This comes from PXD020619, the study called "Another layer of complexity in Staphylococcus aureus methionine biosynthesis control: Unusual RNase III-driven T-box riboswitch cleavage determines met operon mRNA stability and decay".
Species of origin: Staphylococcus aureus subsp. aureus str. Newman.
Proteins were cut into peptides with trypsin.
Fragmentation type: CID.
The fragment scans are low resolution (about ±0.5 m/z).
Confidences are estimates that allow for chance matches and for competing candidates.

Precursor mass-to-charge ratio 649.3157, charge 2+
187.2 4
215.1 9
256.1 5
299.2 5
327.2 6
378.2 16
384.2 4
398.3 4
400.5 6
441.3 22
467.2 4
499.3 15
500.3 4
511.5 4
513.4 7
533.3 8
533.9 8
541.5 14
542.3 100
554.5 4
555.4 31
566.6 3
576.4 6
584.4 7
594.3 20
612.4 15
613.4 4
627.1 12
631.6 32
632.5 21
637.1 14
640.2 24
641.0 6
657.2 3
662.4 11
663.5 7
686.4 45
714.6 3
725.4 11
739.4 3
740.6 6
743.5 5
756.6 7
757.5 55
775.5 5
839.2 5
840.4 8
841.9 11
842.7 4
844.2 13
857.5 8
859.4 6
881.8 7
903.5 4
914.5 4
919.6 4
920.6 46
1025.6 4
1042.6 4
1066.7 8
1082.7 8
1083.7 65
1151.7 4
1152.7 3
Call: TIYYAMNGQAR[Label:13C(6)15N(4)] (prob. 0.99)
Modified residues: a heavy SILAC label on R11; Formula: C50[13C]6H86N12[15N]4O17S; Calculated monoisotopic mass: 1296.6160 Da; Share of listed intensity explained: 67%; Backbone bonds with an ion: 8 of 10; Source protein: Pyruvate carboxylase (pycA, A0A0H3JRU9); Precursor neutral mass: 1296.617 Da; Stretches of unproven order: T1-I2, A10-R11
Peaks accounted for: 256.1 y2+ | 384.2 y3+ | 441.3 y4+ | 555.4 y5+ | 686.4 y6+ | 757.5 y7+ | 920.6 y8+ | 1083.7 y9+ | 542.3 y9++ | 215.1 b2+ | 378.2 b3+ | 541.5 b4+ | 612.4 b5+ | 743.5 b6+ | 857.5 b7+ | 914.5 b8+ | 1042.6 b9+ | 903.5 y8-NH3+ | 1066.7 y9-NH3+ | 594.3 b5-H2O+ | 725.4 b6-H2O+ | 840.4 b7-NH3+ | 1025.6 b9-NH3+ | 187.2 a2+ | 513.4 a4+ | 584.4 a5+ | 640.2 precursor-H2O++ | 613.4 b5+ isotope